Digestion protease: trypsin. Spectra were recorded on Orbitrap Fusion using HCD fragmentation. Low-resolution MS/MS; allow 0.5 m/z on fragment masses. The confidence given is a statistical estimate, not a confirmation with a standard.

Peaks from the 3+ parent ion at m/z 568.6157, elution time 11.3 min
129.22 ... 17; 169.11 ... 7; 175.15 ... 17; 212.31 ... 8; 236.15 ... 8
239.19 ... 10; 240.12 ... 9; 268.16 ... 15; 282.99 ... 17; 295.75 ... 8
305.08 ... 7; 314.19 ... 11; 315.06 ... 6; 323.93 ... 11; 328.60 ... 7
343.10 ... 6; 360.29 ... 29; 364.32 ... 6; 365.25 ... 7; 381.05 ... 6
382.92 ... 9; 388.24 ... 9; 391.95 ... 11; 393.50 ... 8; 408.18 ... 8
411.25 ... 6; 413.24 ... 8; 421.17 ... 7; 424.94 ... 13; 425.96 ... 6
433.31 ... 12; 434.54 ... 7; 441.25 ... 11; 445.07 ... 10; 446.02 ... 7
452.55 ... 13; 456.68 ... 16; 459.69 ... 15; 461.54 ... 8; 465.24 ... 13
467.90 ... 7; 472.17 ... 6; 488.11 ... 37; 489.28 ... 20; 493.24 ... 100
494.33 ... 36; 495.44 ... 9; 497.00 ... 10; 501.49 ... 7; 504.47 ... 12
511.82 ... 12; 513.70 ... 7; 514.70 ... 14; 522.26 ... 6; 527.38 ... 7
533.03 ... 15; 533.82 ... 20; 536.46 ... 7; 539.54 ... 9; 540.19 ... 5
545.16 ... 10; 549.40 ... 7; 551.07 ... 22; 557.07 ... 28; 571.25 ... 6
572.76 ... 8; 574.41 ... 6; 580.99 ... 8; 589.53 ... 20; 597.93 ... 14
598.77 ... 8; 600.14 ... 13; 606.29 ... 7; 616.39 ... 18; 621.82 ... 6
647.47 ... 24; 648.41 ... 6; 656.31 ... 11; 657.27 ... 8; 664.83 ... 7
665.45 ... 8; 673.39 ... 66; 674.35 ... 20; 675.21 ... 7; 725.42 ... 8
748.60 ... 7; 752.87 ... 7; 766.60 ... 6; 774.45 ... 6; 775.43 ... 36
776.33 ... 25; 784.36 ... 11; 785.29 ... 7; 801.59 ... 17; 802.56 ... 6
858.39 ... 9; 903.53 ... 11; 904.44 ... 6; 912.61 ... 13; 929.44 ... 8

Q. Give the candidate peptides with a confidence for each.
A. [-17.0265]-QRPQPGQQQGQQGQR
Certainty: almost certain, 99%

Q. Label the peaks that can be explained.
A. 175.15: y1, 268.16: b2, 295.75: b5++, 360.29: y3, 365.25: b3, 388.24: b7++, 452.55: b8++, 465.24: y8++, 488.11: y4, 493.24: b4, 494.33: b4 isotope, 545.16: b10++, 606.29: y11++, 616.39: y5, 647.47: b6, 648.41: b6 isotope, 656.31: y6-NH3, 673.39: y6, 674.35: y6 isotope, 775.43: b7, 903.53: b8, 904.44: b8 isotope, 929.44: y8

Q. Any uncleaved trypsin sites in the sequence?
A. No site was missed.